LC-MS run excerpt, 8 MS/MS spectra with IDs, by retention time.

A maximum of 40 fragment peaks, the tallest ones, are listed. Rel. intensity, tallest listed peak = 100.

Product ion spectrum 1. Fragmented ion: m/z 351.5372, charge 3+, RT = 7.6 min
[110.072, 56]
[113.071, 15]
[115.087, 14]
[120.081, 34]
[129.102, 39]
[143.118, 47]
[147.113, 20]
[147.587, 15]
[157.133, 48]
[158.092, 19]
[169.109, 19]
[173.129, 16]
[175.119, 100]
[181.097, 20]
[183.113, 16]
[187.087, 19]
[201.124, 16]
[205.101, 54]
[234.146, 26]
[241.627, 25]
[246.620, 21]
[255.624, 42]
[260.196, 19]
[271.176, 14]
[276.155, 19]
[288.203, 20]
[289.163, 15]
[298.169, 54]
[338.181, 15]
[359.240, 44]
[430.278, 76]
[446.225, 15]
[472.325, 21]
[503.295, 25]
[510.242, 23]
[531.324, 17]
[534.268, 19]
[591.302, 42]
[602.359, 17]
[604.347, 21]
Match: HRDTLAAIR
ID confidence: firm, 99%
Could also be: none
PTMs: none | Chemical formula: C44H77N17O13 | Intensity explained: 43% | Bond coverage: 7 of 8
Annotated peaks:
mz,ion
175.119,y1
288.203,y2
359.240,y3
430.278,y4
147.587,b2(2+)
205.101,b3(2+)
510.242,b4
255.624,b4(2+)
158.092,y1-17
271.176,y2-17
276.155,b2-18
246.620,b4-18(2+)
110.072,Imm-H

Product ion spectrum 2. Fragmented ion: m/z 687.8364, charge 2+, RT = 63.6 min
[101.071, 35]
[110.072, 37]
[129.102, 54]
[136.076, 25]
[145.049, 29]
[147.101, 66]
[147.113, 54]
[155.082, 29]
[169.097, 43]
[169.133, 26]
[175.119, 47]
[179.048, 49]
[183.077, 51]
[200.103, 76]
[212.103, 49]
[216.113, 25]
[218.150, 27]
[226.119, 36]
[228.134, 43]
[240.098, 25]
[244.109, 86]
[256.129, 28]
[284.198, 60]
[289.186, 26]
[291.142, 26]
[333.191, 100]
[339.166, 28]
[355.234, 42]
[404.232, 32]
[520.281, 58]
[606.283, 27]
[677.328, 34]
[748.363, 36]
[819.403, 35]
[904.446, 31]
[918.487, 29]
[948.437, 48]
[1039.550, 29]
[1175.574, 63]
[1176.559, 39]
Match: AQGGLEAAAADMAAK
ID confidence: firm, 99%
Could also be: none
PTMs: none | Chemical formula: C56H95N17O21S | Intensity explained: 39% | Bond coverage: 9 of 14
Annotated peaks:
mz,ion
147.113,y1
218.150,y2
289.186,y3
606.283,y6
677.328,y7
339.166,y7(2+)
748.363,y8
819.403,y9
948.437,y10
1175.574,y13
200.103,b2
129.102,y1-18
183.077,b2-17
240.098,b3-17
228.134,int. GGL
101.071,Imm-Q

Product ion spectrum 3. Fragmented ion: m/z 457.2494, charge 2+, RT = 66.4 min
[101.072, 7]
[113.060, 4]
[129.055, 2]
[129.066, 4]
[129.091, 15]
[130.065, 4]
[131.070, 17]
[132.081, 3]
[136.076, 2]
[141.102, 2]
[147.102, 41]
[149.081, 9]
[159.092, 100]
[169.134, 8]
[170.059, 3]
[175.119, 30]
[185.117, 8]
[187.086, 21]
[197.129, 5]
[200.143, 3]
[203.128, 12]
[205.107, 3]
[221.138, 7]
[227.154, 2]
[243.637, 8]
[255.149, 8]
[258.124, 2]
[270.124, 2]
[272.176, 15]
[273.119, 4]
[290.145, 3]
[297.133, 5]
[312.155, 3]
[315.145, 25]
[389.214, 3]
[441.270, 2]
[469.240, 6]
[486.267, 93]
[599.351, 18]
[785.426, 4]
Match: GAWLPVDR
ID confidence: firm, 99%
Could also be: none
PTMs: none | Chemical formula: C42H64N12O11 | Intensity explained: 64% | Bond coverage: 6 of 7
Annotated peaks:
mz,ion
175.119,y1
290.145,y2
389.214,y3
486.267,y4
243.637,y4(2+)
599.351,y5
785.426,y6
129.066,b2
315.145,b3
273.119,y2-17
469.240,y4-17
297.133,b3-18
101.072,a2
169.134,int. PV-28
197.129,int. PV
258.124,int. AW
312.155,int. PVD
159.092,Imm-W

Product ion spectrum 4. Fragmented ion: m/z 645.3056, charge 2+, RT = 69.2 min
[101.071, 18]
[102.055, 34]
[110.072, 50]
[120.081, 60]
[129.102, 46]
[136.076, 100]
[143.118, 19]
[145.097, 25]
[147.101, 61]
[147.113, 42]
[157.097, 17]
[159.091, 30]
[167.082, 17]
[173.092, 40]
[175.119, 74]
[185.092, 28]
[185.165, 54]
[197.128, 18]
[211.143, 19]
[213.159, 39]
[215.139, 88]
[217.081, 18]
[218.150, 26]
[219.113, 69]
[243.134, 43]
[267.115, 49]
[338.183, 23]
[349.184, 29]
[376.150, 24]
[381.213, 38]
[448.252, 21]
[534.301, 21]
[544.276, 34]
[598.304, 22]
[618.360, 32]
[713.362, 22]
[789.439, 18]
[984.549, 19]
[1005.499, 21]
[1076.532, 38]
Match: LETDTWYYAK
ID confidence: firm, 99%
Could also be: none
PTMs: none | Chemical formula: C61H84N12O19 | Intensity explained: 33% | Bond coverage: 5 of 9
Annotated peaks:
mz,ion
147.113,y1
218.150,y2
381.213,y3
544.276,y4
243.134,b2
129.102,y1-18
215.139,a2
102.055,Imm-E
136.076,Imm-Y
159.091,Imm-W

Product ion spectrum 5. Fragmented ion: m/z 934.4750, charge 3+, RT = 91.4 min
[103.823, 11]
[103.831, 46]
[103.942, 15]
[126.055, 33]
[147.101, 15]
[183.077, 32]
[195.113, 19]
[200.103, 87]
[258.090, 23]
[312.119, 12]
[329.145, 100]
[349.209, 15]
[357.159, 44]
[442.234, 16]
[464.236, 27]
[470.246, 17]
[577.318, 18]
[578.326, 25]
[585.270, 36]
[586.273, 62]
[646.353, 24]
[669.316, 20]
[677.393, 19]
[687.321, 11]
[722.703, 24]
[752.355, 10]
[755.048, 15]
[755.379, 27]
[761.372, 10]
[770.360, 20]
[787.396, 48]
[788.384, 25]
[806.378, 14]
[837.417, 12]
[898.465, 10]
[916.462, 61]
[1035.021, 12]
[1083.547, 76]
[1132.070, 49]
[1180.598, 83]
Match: AQELPPPPGTAASAATTHTQLDATTTPR
ID confidence: good, 90%
Could also be: none
PTMs: none | Chemical formula: C119H193N35O43 | Intensity explained: 43% | Bond coverage: 8 of 27
Annotated peaks:
mz,ion
646.353,y6
761.372,y7
1035.021,y21(2+)
1083.547,y22(2+)
1132.070,y23(2+)
1180.598,y24(2+)
200.103,b2
329.145,b3
442.234,b4
183.077,b2-17
312.119,b3-17
195.113,int. PP

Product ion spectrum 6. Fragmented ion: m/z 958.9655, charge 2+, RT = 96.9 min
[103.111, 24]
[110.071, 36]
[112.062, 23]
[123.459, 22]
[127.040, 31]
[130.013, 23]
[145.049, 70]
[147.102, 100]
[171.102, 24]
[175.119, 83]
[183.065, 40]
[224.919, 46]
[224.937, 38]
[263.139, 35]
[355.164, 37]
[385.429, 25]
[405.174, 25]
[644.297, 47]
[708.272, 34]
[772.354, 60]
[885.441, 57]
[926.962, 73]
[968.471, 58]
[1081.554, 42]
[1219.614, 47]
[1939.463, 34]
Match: EGVSVYHLM[Oxidation]LQAGPEDR
ID confidence: good, 90%
Could also be: none
PTMs: oxidation on M9 | Chemical formula: C82H129N23O28S | Intensity explained: 35% | Bond coverage: 4 of 16
Annotated peaks:
mz,ion
175.119,y1
644.297,y6
772.354,b7
885.441,b8
355.164,b4-18
926.962,precursor-64(2+)
110.071,Imm-H

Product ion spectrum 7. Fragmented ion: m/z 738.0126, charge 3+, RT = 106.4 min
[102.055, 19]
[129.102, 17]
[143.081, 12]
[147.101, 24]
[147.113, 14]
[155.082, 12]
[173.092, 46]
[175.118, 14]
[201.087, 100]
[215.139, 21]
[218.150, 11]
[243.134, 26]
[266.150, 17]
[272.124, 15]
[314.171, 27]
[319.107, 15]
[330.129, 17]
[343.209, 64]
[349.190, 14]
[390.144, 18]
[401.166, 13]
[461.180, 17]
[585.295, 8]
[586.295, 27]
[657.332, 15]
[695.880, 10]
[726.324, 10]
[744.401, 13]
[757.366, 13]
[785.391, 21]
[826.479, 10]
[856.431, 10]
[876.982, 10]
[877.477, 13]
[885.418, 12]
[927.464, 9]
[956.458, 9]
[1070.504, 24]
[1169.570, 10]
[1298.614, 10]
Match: AELEAAEEAEVNAQHAAEMAK
ID confidence: firm, 99%
Could also be: none
PTMs: none | Chemical formula: C91H146N26O36S | Intensity explained: 48% | Bond coverage: 11 of 20
Annotated peaks:
mz,ion
147.113,y1
218.150,y2
349.190,y3
757.366,y7
885.418,y8
956.458,y9
1070.504,y10
1169.570,y11
1298.614,y12
201.087,b2
314.171,b3
129.102,y1-18
173.092,a2
272.124,int. EAA
330.129,int. AEE
401.166,int. EAAE
102.055,Imm-E

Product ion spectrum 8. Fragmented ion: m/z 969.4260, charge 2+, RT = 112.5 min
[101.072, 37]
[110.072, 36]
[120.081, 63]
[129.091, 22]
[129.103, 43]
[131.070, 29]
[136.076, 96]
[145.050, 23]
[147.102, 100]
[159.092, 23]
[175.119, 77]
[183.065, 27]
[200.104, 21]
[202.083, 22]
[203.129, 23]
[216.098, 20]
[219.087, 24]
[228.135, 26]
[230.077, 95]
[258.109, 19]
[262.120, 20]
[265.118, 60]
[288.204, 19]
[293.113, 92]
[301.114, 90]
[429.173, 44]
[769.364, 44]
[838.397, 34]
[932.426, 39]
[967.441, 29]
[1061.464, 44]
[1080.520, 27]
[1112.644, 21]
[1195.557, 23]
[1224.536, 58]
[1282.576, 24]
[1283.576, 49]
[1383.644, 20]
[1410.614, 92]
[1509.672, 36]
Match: NDAQVWYEYGTYC[Carbamidomethyl]LR
ID confidence: firm, 99%
Could also be: none
PTMs: carbamidomethylation on C13 | Chemical formula: C87H120N22O27S | Intensity explained: 60% | Bond coverage: 10 of 14
Annotated peaks:
mz,ion
175.119,y1
288.204,y2
769.364,y6
932.426,y7
1061.464,y8
1224.536,y9
1410.614,y10
1509.672,y11
230.077,b2
301.114,b3
429.173,b4
202.083,a2
200.104,int. AQ
228.135,int. QV
265.118,int. TY
293.113,int. YE
101.072,Imm-Q
136.076,Imm-Y
159.092,Imm-W

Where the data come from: Sample species: Chlamydomonas reinhardtii. Conditions of this sample: strain: 21gr (CC-1690, mt+); genotype: wild type; material: cilia. Digestion protease: trypsin. Instrument and fragmentation method: Q Exactive HF, HCD.